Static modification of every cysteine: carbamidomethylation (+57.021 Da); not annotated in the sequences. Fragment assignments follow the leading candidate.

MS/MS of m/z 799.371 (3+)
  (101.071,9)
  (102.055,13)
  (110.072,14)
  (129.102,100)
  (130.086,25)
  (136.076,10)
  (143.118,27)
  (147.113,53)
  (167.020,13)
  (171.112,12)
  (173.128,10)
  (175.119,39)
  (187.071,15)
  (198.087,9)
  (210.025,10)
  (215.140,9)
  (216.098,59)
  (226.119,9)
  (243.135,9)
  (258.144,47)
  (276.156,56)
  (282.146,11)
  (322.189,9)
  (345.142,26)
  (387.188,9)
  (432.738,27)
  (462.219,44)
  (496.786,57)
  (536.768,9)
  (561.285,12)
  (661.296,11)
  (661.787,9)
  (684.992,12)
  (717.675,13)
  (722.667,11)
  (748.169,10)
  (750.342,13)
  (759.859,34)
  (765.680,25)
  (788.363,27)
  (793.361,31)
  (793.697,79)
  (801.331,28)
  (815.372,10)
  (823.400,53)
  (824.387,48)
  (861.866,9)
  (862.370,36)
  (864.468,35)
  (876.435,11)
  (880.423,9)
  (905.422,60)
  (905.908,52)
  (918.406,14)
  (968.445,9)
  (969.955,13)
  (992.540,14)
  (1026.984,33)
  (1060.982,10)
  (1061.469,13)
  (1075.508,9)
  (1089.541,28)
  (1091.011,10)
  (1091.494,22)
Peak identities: 129.102: y1-H2O; 793.697: prec-NH3+++; 905.422: y16++; 216.098: b2; 276.156: y2; 147.113: y1; 258.144: y2-H2O; 462.219: y4; 759.859: y14++; 793.361: prec-H2O+++; 345.142: b3; 130.086: y1-NH3; 187.071: int(GE); 918.406: b16++; 750.342: b6; 102.055: Imm-E; 561.285: y5; 661.296: b11++; 136.076: Imm-Y; 1091.011: y19++; 815.372: y15-NH3++; 1060.982: b19++; 101.071: Imm-Q; 1075.508: y10; 198.087: b2-H2O; 861.866: b15++; 387.188: y3-H2O
Suggested sequence: TNENKYQGRDDEASNLVGEEK 99%
PTMs: none | Elemental formula: C97H154N30O41 | Intensity explained: 50% | Protein match: Rho GTPase-activating protein 18 (ARHGAP18, Q8N392) | Observed mass: 2395.091 Da | Stretches of unproven order: T1-N2, N4-K5, G8-D11, E12-N15, G18-E19

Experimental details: The specimen is from Homo sapiens. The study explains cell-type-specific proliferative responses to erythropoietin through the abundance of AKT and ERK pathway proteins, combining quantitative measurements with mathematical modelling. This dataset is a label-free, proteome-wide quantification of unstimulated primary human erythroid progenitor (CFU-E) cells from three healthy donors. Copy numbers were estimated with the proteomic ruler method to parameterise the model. Experimental condition: strain: primary erythroid progenitor (CFU-E) cells; material: whole cell lysate; clinical group: healthy donor; treatment: unstimulated, growth factor deprived; method: label-free LC-MS/MS, Q Exactive. Digestion enzyme: trypsin. The fragments were produced by HCD.